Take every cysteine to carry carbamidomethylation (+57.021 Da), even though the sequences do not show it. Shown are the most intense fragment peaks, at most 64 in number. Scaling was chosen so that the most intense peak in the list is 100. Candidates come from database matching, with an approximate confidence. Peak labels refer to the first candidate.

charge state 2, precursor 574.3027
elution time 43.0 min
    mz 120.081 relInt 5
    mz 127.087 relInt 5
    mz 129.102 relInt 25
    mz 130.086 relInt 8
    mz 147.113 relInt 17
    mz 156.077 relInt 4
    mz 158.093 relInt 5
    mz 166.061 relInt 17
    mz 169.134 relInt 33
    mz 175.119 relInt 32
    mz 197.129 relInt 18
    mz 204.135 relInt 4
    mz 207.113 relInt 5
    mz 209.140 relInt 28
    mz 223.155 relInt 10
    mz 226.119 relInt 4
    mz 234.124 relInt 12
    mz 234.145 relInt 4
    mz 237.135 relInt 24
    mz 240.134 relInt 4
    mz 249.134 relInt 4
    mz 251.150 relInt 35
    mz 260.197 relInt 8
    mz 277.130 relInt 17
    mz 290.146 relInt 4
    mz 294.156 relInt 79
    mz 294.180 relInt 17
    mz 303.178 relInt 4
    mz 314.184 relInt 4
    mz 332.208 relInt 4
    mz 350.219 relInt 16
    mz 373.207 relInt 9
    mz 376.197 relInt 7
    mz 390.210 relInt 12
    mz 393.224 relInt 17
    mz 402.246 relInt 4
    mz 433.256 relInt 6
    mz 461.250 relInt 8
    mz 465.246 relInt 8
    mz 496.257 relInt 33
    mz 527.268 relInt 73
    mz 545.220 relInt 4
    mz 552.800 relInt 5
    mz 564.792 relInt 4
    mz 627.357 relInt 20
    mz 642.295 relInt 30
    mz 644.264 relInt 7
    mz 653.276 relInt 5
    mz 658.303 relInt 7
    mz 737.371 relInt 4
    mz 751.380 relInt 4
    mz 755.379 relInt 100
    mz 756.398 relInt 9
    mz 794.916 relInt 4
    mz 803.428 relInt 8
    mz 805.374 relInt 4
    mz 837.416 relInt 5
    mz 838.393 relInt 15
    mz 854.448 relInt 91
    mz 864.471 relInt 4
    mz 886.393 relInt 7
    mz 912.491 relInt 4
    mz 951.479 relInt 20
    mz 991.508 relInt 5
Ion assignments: 129.102: a1 | 158.093: y1-NH3 | 175.119: y1 | 209.140: int HV-CO | 237.135: int HV | 294.156: b2 | 303.178: y3 | 350.219: int HVI | 390.210: y4 | 393.224: b3 | 465.246: int HVID | 496.257: y9++ | 527.268: y5 | 642.295: y6 | 737.371: y7-H2O | 755.379: y7 | 837.416: y8-NH3 | 854.448: y8 | 991.508: y9
Hits:
* (carb)-IHVIDHSGAR	very strong, 99%
Error: +1.3 ppm
Share of listed intensity explained: 59%
Cleavages seen: 8 of 9
Protein: Tubulin-folding cofactor B (TBCB, Q99426)
Protein's organism: Homo sapiens
Probable co-eluting peptide: LPSRPGAQGVEPQNLR/3 at m/z 573.65, with 402.246: y3 | 627.357: y5 | 756.398: y6 | 864.471: b9 | 912.491: y8

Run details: Organism of origin: Homo sapiens. Experimental condition: clinical group: histologically normal; time: fetal; material: brain; extract: basic reversed-phase peptide fractionation; method: basic reversed-phase fractionation, LTQ Orbitrap Elite; fraction: 13. The digesting enzyme was trypsin. Note that fragmentation was by HCD.